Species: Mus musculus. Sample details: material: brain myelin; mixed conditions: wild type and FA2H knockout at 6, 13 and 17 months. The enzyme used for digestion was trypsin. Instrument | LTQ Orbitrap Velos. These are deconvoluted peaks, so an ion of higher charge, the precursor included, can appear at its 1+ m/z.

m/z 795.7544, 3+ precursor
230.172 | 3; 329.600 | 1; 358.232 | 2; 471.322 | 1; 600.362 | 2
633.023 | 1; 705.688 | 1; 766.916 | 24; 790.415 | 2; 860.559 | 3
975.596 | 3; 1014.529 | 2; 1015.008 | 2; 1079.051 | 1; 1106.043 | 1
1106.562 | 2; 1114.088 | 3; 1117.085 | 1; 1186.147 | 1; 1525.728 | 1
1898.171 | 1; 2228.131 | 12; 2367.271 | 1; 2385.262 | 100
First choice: (tmt)-QLEYQQFEDDK(tmt)LSQR, probability 0.90
Mods: a TMT 6/10/11-plex tag on the N-terminus and a TMT 6/10/11-plex tag on K11
Chemical formula: C99[13C]8H167N25[15N]2O34
Precursor mass error: +1.5 ppm
Share of listed intensity explained: 68%
Backbone bonds with an ion: 5 of 14
Observed mass: 2384.241 Da
Residues the ladder does not order: Y4-D9, K11-R15
Matched peaks: cleaved tag (230.172), b1 (358.232), b2 (471.322), b3 (600.362), y5 (860.559), y6 (975.596), y14++ (1014.529), b10 (1525.728), precursor (2385.262)